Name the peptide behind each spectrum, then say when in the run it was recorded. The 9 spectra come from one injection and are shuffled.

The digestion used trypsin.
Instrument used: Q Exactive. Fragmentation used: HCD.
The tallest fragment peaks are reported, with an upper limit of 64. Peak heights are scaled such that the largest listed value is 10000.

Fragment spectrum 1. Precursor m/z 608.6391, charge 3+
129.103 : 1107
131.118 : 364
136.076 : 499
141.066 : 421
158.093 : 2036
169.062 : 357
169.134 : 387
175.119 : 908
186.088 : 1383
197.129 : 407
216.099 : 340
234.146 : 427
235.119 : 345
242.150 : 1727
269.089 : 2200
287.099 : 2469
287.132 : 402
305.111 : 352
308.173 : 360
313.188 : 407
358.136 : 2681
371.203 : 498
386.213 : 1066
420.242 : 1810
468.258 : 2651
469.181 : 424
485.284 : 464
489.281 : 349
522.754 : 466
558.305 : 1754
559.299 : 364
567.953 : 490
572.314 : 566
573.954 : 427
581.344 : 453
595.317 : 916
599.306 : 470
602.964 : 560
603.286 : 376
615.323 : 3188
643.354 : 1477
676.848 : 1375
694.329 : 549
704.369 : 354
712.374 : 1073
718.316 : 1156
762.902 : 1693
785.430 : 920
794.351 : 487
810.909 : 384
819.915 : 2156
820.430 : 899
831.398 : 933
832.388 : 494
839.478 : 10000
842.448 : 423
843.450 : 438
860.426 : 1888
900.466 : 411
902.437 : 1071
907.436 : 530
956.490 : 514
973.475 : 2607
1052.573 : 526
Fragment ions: {"234.146": "y2", "371.203": "y3", "468.258": "y4", "581.344": "y5", "1052.573": "y9", "595.317": "y10^2", "676.848": "y11^2", "712.374": "y12^2", "762.902": "y13^2", "819.915": "y14^2", "186.088": "b2", "129.103": "y1-H2O", "810.909": "y14-H2O^2", "169.062": "b2-NH3", "158.093": "a2", "602.964": "precursor-NH3^3", "136.076": "imm Y"}
Call: NANTAYHDEVKLPHSK
Confidence: confident, 99%
RT: 31.3 min

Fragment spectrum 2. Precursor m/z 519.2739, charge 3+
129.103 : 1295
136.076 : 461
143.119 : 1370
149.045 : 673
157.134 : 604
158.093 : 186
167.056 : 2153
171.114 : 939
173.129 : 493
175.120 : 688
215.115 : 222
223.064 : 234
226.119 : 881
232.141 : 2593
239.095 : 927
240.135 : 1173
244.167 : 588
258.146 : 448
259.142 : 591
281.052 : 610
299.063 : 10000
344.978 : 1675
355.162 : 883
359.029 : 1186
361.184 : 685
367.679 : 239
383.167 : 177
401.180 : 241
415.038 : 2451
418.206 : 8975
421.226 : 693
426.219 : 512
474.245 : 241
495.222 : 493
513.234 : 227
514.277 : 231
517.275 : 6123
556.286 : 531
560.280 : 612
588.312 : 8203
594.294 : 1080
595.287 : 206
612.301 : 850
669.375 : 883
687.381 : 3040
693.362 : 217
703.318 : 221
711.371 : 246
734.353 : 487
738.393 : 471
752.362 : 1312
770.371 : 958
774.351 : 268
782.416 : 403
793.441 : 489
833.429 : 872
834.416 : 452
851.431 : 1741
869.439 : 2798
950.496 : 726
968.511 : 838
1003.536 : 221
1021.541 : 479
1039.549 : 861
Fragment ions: {"175.120": "y1", "232.141": "y2", "361.184": "y3", "418.206": "y4", "517.275": "y5", "259.142": "y5^2", "588.312": "y6", "687.381": "y7", "258.146": "b2", "612.301": "b5", "770.371": "b7", "869.439": "b8", "968.511": "b9", "1039.549": "b10", "158.093": "y1-NH3", "215.115": "y2-NH3", "401.180": "y4-NH3", "669.375": "y7-H2O", "240.135": "b2-H2O", "594.294": "b5-H2O", "752.362": "b7-H2O", "851.431": "b8-H2O", "426.219": "b8-H2O^2", "950.496": "b9-H2O", "1021.541": "b10-H2O", "143.119": "int. VA-CO", "171.114": "int. VA", "226.119": "int. PQ", "355.162": "int. PQE", "513.234": "int. PQEGT"}
Call: EKPQEGTVVAVGEGR
Confidence: confident, 99%
RT: 31.6 min

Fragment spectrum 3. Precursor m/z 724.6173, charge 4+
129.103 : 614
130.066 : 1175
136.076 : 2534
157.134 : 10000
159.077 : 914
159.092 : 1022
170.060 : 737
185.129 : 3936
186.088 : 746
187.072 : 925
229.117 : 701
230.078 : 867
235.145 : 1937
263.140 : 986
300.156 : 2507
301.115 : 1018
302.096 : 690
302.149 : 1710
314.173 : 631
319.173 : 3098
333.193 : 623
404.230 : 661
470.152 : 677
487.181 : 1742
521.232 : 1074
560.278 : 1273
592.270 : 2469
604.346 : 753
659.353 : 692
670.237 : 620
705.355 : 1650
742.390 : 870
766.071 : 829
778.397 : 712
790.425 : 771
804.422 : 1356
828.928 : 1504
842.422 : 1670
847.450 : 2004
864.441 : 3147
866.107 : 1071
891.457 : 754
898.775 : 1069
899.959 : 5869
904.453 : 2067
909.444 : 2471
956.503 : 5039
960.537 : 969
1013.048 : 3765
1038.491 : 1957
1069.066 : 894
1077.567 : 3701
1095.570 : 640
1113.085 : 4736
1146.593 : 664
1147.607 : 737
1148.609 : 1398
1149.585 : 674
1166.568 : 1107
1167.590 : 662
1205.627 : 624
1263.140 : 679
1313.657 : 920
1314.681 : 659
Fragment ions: {"319.173": "y3", "521.232": "y5", "592.270": "y6", "705.355": "y7", "909.444": "y9", "1038.491": "y10", "1313.657": "y12", "778.397": "y14^2", "828.928": "y15^2", "864.441": "y16^2", "899.959": "y17^2", "956.503": "y18^2", "1013.048": "y19^2", "1077.567": "y20^2", "1113.085": "y21^2", "742.390": "y21^3", "1148.609": "y22^2", "766.071": "y22^3", "1205.627": "y23^2", "1263.140": "y24^2", "842.422": "y24^3", "866.107": "y25^3", "904.453": "y26^3", "185.129": "b2", "300.156": "b3", "302.149": "y3-NH3", "157.134": "a2", "159.077": "int. AS", "186.088": "int. NA", "187.072": "int. DA", "229.117": "int. LD", "230.078": "int. DN", "301.115": "int. ADN", "314.173": "int. AEL"}
Call: ALDADNAAELIAATNKFKEGFIASDGSR
Confidence: confident, 99%
RT: 77.8 min

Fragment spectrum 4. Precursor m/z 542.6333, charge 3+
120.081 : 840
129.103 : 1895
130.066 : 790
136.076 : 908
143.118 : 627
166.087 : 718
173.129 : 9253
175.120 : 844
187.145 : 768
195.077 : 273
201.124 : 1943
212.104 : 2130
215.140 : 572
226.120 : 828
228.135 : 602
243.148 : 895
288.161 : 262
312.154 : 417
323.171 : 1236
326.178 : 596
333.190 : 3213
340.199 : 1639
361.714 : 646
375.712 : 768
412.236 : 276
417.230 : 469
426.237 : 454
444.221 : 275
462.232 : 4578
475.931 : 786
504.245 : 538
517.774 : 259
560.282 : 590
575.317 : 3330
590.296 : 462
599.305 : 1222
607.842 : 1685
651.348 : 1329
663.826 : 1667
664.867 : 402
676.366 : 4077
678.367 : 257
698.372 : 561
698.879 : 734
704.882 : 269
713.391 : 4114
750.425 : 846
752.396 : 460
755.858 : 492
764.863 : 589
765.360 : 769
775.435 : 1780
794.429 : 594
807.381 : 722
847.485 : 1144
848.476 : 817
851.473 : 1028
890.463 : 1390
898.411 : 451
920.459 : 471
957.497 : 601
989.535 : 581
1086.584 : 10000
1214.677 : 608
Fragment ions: {"175.120": "y1", "333.190": "y3", "462.232": "y4", "575.317": "y5", "288.161": "y5^2", "676.366": "y6", "775.435": "y7", "890.463": "y8", "989.535": "y9", "1086.584": "y10", "1214.677": "y11", "607.842": "y11^2", "664.867": "y12^2", "713.391": "y13^2", "475.931": "y13^3", "201.124": "b2", "851.473": "b8", "426.237": "b8^2", "444.221": "y4-H2O", "704.882": "y13-NH3^2", "417.230": "b8-H2O^2", "173.129": "a2", "187.145": "int. TL-CO", "212.104": "int. PN", "215.140": "int. TL", "243.148": "int. NK", "340.199": "int. PNK", "651.348": "int. PNKPVD"}
Call: SLPNKPVDVTLEGTR
Confidence: confident, 99%
RT: 45.8 min

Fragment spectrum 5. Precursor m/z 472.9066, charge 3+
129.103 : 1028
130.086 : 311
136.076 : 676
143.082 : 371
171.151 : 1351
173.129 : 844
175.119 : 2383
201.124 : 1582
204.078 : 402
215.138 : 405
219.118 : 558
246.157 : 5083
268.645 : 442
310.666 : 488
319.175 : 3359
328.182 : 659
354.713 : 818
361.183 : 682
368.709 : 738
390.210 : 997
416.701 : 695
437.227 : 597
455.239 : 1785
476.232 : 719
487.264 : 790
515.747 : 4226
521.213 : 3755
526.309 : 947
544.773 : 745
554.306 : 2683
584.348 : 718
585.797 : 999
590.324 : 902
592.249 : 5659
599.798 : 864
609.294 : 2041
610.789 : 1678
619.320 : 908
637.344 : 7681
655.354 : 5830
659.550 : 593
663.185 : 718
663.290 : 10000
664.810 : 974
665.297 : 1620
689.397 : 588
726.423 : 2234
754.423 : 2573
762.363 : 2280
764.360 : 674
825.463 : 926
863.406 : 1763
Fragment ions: {"175.119": "y1", "246.157": "y2", "361.183": "y3", "521.213": "y4", "592.249": "y5", "663.290": "y6", "762.363": "y7", "863.406": "y8", "455.239": "b4", "554.306": "b5", "655.354": "b6", "328.182": "b6^2", "754.423": "b7", "825.463": "b8", "437.227": "b4-H2O", "219.118": "b4-H2O^2", "637.344": "b6-H2O", "319.175": "b6-H2O^2", "368.709": "b7-H2O^2", "526.309": "a5", "143.082": "int. AA", "173.129": "int. VT-CO", "201.124": "int. VT"}
Call: RNPSVTVAAC[Carbamidomethyl]DAR
Confidence: confident, 99%
RT: 28.7 min

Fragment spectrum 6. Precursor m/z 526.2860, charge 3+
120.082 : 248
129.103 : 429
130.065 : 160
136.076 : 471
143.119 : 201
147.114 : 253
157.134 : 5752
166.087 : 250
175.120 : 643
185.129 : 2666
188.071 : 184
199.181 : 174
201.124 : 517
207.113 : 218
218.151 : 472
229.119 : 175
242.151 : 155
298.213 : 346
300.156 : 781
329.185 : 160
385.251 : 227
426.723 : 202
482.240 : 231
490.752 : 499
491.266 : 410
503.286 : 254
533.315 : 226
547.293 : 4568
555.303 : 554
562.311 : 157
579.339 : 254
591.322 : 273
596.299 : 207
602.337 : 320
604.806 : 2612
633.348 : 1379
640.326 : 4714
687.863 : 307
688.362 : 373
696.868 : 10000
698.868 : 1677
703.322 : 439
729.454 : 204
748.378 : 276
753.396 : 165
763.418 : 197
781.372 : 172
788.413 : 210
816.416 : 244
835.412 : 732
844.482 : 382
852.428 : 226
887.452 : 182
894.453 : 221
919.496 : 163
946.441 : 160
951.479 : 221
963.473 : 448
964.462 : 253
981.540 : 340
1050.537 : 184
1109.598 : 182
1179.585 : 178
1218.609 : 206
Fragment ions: {"175.120": "y1", "579.339": "y4", "852.428": "y7", "426.723": "y7^2", "490.752": "y8^2", "547.293": "y9^2", "604.806": "y10^2", "640.326": "y11^2", "696.868": "y12^2", "185.129": "b2", "298.213": "b3", "562.311": "y4-NH3", "748.378": "y6-NH3", "835.412": "y7-NH3", "963.473": "y8-NH3", "482.240": "y8-NH3^2", "596.299": "y10-NH3^2", "687.863": "y12-H2O^2", "157.134": "a2", "201.124": "int. DI-CO", "229.119": "int. DI", "242.151": "int. IQ", "300.156": "int. LAD", "329.185": "int. IQS", "120.082": "imm F", "688.362": "y12-H2O^2 13C"}
Call: AILADIQSGEFTRR
Confidence: confident, 99%
RT: 56.6 min

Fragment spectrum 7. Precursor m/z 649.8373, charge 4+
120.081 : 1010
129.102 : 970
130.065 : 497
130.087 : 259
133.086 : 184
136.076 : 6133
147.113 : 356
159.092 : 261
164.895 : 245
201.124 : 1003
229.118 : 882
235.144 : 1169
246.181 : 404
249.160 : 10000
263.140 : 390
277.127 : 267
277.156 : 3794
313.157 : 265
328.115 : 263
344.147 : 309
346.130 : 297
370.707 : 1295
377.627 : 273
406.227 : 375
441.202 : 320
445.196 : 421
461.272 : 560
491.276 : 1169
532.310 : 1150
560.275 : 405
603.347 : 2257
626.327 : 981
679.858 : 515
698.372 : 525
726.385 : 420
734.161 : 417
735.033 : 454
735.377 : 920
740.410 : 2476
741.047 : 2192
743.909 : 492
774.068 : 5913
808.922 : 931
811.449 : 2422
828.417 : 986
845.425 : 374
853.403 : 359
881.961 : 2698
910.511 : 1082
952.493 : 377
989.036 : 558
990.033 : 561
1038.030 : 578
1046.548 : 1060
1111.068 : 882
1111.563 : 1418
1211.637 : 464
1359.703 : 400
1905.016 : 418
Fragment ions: {"147.113": "y1", "246.181": "y2", "461.272": "y4", "532.310": "y5", "603.347": "y6", "740.410": "y7", "370.707": "y7^2", "811.449": "y8", "406.227": "y8^2", "910.511": "y9", "491.276": "y10^2", "1211.637": "y12", "679.858": "y13^2", "743.909": "y14^2", "881.961": "y16^2", "989.036": "y18^2", "1046.548": "y19^2", "1111.068": "y20^2", "741.047": "y20^3", "774.068": "y21^3", "828.417": "y22^3", "277.156": "b2", "129.102": "y1-H2O", "130.087": "y1-NH3", "1038.030": "y19-NH3^2", "735.377": "b12-NH3^2", "249.160": "a2", "201.124": "int. VE-CO", "229.118": "int. VE", "235.144": "int. YV-CO", "263.140": "int. YV", "344.147": "int. VED", "445.196": "int. VEDT", "120.081": "imm F", "136.076": "imm Y", "1111.563": "y20^2 13C"}
Call: LYVEDTIFEKFTEAVAHAASQVK
Confidence: confident, 99%
RT: 81.4 min

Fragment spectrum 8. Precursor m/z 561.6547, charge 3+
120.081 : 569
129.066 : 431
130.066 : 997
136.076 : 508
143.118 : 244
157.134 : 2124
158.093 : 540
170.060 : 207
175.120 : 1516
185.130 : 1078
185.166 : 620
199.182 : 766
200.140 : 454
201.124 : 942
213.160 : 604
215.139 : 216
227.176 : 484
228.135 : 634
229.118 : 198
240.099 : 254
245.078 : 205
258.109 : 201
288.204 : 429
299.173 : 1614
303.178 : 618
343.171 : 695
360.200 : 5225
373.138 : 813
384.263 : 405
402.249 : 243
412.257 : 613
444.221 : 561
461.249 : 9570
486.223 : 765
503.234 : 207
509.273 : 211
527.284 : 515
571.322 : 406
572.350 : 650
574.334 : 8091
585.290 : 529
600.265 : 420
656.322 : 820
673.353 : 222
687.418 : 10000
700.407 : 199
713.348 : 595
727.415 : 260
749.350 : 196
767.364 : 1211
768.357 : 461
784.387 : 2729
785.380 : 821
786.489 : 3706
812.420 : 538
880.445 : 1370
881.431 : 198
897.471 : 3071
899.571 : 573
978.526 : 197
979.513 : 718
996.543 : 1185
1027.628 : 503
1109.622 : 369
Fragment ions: {"175.120": "y1", "303.178": "y3", "360.200": "y4", "461.249": "y5", "574.334": "y6", "687.418": "y7", "786.489": "y8", "899.571": "y9", "1027.628": "y10", "185.130": "b2", "299.173": "b3", "412.257": "b4", "527.284": "b5", "656.322": "b6", "784.387": "b7", "897.471": "b8", "996.543": "b9", "1109.622": "b10", "158.093": "y1-NH3", "343.171": "y4-NH3", "444.221": "y5-NH3", "509.273": "b5-H2O", "767.364": "b7-NH3", "880.445": "b8-NH3", "978.526": "b9-H2O", "979.513": "b9-NH3", "157.134": "a2", "384.263": "a4", "129.066": "int. GA", "185.166": "int. IV-CO", "199.182": "int. LI-CO", "200.140": "int. LN-CO", "201.124": "int. LD-CO", "213.160": "int. IV", "215.139": "int. IT", "227.176": "int. LI", "228.135": "int. LN", "229.118": "int. LD", "240.099": "int. EQ-H2O", "245.078": "int. DE", "258.109": "int. EQ", "373.138": "int. DEQ", "486.223": "int. LDEQ"}
Call: ALNLDEQIVLITGGAR
Confidence: confident, 99%
RT: 78.5 min

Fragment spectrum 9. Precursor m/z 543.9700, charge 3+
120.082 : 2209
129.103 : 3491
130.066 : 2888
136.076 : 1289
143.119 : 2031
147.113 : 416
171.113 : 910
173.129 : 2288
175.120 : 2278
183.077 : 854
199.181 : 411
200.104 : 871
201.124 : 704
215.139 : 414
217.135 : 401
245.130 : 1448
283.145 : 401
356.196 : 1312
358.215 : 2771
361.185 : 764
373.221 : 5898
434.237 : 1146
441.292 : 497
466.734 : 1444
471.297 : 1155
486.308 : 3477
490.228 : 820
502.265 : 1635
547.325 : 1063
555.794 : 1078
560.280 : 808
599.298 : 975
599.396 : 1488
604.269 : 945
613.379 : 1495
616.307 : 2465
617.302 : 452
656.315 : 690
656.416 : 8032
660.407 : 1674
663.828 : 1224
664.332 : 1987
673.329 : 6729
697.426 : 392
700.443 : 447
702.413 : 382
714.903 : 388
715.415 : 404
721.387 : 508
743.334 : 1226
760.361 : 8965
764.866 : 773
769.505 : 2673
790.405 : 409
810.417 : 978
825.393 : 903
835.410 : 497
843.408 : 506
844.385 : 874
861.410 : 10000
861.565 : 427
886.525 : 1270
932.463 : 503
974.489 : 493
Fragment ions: {"175.120": "y1", "373.221": "y3", "502.265": "y4", "616.307": "y5", "673.329": "y6", "760.361": "y7", "861.410": "y8", "974.489": "y9", "171.113": "b2", "656.416": "b6", "769.505": "b7", "356.196": "y3-NH3", "743.334": "y7-NH3", "844.385": "y8-NH3", "143.119": "a2", "215.139": "int. IT", "217.135": "int. PF-CO", "245.130": "int. PF", "358.215": "int. PFL", "471.297": "int. PFLI", "486.308": "int. KPFL", "120.082": "imm F"}
Call: AVKPFLITSGNEPTR
Confidence: confident, 99%
RT: 49.6 min